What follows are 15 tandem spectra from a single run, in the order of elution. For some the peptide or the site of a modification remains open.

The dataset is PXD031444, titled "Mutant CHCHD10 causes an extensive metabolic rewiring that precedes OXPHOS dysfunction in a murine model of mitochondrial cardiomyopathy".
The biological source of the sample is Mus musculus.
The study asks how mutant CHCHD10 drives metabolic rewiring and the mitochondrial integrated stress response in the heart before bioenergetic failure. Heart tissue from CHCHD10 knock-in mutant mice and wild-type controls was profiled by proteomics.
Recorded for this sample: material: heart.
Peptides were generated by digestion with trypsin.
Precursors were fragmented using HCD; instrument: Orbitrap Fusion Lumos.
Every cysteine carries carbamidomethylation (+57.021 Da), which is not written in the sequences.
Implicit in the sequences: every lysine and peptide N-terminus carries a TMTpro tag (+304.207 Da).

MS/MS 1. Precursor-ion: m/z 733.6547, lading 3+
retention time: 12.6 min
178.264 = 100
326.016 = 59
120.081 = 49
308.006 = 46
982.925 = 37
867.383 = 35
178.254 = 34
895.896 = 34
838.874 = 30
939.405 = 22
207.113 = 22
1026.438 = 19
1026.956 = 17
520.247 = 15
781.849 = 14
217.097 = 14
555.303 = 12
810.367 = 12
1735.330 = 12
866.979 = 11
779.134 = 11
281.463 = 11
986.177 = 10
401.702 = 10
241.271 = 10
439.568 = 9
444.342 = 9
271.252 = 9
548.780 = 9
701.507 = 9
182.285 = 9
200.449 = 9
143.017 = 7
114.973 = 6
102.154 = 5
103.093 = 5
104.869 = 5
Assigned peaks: -
Leading candidate: no confident match

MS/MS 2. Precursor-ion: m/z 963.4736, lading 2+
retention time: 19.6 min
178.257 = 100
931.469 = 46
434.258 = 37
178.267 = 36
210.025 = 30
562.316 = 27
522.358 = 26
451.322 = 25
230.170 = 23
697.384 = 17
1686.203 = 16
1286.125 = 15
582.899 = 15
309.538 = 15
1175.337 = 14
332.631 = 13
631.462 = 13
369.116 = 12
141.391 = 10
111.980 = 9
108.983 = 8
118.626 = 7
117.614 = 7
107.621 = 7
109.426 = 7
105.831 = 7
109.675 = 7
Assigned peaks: -
Leading candidate: unidentified

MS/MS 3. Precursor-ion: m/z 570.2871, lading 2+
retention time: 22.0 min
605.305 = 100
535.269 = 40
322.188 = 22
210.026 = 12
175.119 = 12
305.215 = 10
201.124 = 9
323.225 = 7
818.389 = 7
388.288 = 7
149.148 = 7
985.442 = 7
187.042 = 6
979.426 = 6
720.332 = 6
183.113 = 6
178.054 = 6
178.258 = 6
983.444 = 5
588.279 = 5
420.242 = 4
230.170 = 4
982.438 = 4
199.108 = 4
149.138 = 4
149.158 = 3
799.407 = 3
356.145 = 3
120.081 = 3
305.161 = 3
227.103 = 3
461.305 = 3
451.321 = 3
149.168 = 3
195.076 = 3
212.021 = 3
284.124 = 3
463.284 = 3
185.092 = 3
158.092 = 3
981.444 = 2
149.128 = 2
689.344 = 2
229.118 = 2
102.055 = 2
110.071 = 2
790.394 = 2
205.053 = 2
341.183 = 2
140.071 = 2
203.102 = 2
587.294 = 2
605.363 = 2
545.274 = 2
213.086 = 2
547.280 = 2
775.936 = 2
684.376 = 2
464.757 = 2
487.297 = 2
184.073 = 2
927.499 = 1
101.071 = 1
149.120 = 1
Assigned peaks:
- y1, 175.119
- y2, 322.188
- y5, 605.305
- y6, 720.332
- b1, 420.242
- b2, 535.269
- b4, 689.344
- b5, 818.389
- y1-NH3, 158.092
- y2-NH3, 305.161
- y5-H2O, 587.294
- y5-NH3, 588.279
- a5, 790.394
- int DP-CO, 185.092
- int DP, 213.086
- int PGE, 284.124
- Imm-E, 102.055
- Imm-F, 120.081
- cleaved tag, 305.215
Leading candidate: DDPGEFR - uncertain, 55% or none of these - uncertain, 45%

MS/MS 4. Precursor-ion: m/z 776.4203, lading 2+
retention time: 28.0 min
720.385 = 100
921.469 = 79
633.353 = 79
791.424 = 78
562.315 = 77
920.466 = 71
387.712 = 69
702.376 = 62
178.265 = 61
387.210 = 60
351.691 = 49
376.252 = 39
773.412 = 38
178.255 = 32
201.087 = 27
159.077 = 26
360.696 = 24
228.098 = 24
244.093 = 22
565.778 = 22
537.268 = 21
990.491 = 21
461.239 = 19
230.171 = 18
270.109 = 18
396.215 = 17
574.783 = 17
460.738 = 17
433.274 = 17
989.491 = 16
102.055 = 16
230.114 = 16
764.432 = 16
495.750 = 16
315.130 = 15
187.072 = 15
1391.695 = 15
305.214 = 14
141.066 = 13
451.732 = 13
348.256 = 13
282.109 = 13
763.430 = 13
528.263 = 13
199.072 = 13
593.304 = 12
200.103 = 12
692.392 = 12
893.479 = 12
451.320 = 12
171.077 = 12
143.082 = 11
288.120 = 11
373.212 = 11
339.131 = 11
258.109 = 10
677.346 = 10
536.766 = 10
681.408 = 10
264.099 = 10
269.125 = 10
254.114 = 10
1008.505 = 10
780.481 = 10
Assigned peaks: -
Leading candidate: no confident match

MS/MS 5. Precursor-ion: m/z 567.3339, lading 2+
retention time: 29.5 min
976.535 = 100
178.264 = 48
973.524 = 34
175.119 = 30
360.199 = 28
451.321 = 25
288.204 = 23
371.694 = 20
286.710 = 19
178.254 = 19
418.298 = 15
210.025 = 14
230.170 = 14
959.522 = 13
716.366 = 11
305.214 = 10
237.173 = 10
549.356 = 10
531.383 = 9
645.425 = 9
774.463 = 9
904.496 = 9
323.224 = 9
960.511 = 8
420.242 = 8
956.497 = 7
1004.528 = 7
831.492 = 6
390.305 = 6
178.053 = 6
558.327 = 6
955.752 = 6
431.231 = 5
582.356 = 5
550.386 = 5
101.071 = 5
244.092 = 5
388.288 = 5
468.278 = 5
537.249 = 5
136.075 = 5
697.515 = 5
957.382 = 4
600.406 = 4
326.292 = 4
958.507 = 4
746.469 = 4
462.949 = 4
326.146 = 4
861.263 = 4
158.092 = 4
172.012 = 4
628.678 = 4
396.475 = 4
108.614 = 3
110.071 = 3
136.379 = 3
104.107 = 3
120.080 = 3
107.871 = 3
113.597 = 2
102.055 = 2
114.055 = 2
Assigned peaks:
- y1, 175.119
- y3, 360.199
- y6, 716.366
- b1, 418.298
- b2, 531.383
- b3, 645.425
- b4, 774.463
- b5, 831.492
- y1-NH3, 158.092
- a1, 390.305
- a4, 746.469
- precursor-H2O 2+, 558.327
- Imm-Q, 101.071
- Imm-E, 102.055
- cleaved tag, 305.214
Leading candidate: LLNEGQR - favoured, 70% or none of these - outside chance, 30%

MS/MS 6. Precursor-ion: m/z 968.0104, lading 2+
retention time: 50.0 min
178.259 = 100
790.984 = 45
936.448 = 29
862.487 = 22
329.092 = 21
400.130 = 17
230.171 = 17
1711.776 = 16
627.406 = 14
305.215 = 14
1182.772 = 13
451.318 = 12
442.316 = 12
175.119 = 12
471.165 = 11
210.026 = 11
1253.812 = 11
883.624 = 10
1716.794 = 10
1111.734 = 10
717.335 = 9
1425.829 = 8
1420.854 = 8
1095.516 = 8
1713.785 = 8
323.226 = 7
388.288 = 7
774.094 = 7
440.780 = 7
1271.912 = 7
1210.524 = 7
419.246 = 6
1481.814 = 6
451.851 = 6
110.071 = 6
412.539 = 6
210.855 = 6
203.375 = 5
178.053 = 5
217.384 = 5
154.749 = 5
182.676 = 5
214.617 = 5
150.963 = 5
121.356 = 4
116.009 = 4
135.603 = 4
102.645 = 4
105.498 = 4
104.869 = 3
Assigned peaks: -
Leading candidate: no reliable match

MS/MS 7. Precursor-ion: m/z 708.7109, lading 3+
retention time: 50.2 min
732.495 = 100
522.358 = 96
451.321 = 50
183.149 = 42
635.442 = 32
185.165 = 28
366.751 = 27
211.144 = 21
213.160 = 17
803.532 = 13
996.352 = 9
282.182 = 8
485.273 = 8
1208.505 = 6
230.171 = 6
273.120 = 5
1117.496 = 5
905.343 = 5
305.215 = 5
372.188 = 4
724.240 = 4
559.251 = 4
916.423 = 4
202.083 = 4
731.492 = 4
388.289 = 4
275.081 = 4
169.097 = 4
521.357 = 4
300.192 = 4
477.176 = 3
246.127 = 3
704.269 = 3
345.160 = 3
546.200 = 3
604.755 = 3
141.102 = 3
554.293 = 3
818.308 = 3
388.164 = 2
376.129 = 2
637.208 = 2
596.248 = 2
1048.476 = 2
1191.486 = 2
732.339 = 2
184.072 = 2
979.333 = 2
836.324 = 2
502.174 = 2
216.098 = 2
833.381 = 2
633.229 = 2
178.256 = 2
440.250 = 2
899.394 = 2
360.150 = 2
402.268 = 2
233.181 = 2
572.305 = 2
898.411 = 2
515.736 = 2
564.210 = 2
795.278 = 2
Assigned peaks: -
Leading candidate: unidentified

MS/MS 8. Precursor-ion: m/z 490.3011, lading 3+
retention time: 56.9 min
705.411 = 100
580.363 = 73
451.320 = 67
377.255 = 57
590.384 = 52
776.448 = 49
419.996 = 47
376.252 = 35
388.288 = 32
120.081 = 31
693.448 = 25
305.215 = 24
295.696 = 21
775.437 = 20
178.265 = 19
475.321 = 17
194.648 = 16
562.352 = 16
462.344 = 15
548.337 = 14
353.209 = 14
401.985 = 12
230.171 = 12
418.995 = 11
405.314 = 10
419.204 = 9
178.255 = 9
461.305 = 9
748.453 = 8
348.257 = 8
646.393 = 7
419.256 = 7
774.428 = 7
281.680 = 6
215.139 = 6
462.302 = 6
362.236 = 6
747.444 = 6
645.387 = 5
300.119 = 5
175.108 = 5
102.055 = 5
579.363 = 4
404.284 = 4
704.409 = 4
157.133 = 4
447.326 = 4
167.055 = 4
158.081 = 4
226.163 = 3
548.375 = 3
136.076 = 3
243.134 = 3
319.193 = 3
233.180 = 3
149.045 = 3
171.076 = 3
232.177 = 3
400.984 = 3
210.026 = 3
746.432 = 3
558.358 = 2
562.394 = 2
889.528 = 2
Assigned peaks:
- y1, 451.320
- y1 2+, 226.163
- y2, 580.363
- y3, 693.448
- b1, 362.236
- b2, 475.321
- b4, 705.411
- b5, 776.448
- b6, 889.528
- y2-H2O, 562.352
- y2-H2O 2+, 281.680
- b3-H2O, 558.358
- a2, 447.326
- a3, 548.375
- a5, 748.453
- Imm-E, 102.055
- cleaved tag, 305.215
Leading candidate: GLTEAIEK - probable, 90%
Modifications: only the fixed ones
Theoretical neutral mass: 1467.8794 Da
Intensity explained: 42%
Order not shown by the fragments: T3-E4

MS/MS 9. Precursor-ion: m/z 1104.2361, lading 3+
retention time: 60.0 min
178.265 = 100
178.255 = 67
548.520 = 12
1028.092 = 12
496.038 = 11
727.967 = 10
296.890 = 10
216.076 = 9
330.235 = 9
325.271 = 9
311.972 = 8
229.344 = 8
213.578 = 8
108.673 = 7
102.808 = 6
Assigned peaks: -
Leading candidate: unidentified

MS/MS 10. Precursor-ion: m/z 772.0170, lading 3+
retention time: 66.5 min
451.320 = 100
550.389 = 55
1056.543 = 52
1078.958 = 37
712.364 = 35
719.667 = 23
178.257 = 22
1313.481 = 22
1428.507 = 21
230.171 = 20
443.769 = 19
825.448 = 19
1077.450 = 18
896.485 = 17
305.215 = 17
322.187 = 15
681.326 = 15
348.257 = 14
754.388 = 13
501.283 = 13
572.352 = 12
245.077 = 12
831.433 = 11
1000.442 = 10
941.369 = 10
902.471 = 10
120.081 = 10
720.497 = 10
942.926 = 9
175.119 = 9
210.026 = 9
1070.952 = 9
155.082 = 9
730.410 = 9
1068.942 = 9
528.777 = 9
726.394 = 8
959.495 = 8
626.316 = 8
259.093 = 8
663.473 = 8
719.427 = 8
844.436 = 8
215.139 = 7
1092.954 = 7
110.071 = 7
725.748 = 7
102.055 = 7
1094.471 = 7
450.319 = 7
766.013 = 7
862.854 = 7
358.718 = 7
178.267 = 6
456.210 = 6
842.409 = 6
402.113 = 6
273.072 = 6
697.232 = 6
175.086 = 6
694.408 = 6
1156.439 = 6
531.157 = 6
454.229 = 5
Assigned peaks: -
Leading candidate: not identified

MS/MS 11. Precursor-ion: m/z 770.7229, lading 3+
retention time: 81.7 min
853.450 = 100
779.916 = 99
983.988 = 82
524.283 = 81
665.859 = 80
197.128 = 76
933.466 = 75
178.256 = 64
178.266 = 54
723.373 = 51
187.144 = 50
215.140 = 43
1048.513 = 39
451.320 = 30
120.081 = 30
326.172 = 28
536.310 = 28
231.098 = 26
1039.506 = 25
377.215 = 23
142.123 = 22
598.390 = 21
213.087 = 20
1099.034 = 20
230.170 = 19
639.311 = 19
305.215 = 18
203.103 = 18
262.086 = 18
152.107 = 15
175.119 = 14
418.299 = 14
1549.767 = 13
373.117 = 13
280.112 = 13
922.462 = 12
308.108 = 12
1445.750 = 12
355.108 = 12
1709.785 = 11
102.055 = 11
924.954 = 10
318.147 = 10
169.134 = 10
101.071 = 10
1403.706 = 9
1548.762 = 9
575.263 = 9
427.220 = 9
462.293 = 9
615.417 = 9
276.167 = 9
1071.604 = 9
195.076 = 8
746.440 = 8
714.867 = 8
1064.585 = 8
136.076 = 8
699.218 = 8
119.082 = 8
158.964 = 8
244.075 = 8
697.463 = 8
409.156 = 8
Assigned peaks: -
Leading candidate: unidentified

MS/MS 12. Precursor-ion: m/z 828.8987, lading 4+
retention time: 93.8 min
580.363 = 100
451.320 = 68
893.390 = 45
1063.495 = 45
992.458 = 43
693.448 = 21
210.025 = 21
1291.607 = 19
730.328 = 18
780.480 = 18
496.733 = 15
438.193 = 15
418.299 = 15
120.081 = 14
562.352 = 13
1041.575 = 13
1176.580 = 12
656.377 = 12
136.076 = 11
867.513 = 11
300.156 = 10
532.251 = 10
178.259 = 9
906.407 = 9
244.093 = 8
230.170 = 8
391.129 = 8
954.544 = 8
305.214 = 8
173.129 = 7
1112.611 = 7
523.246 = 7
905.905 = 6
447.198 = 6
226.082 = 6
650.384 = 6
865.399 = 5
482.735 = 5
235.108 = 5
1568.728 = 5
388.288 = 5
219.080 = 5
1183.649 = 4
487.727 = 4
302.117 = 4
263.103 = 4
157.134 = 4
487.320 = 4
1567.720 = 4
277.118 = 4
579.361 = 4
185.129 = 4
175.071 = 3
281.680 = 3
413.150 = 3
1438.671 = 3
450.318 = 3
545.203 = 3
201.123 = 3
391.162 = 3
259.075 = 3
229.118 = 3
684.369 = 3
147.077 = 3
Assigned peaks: -
Leading candidate: no confident match

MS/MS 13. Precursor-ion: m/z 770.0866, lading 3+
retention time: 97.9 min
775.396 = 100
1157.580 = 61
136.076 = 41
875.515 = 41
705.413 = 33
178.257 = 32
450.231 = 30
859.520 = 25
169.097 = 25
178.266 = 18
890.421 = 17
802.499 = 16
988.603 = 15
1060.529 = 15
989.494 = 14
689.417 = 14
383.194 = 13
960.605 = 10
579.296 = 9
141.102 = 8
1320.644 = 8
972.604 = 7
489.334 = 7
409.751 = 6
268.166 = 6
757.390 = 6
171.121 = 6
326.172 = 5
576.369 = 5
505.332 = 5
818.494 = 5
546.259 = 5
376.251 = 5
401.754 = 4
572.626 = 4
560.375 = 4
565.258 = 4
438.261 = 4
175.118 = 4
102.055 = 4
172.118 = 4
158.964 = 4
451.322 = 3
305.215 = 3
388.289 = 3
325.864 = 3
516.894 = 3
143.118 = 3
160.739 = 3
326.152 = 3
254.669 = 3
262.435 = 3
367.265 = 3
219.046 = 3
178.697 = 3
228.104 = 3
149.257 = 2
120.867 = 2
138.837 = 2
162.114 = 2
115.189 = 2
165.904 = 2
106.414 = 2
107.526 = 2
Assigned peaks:
- y1, 451.322
- b1, 376.251
- b3, 576.369
- b4, 705.413
- b5, 818.494
- b6, 875.515
- Imm-E, 102.055
- Imm-Y, 136.076
- cleaved tag, 305.215
Leading candidate: AVTELGRSDAEYFNK - uncertain, 50% or none of these - uncertain, 50%

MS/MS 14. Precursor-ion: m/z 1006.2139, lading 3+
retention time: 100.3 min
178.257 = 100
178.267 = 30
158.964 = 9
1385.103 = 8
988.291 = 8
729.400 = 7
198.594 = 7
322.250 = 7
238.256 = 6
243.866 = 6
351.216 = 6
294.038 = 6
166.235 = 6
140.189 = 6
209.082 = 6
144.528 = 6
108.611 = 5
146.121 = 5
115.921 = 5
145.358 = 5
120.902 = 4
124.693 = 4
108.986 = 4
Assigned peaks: -
Leading candidate: unidentified

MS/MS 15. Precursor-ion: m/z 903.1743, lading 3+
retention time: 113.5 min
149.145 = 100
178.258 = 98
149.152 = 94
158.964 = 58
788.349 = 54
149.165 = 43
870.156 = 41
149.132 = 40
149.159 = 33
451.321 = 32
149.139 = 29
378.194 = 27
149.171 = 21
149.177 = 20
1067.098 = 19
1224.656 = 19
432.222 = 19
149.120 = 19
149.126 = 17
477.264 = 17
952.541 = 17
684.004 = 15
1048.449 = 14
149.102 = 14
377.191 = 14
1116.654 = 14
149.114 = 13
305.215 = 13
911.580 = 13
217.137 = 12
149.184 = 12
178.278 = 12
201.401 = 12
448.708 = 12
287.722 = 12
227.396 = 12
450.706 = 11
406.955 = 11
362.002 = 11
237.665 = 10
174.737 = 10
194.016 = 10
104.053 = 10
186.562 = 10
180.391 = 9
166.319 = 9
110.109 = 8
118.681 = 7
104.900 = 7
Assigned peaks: -
Leading candidate: unassigned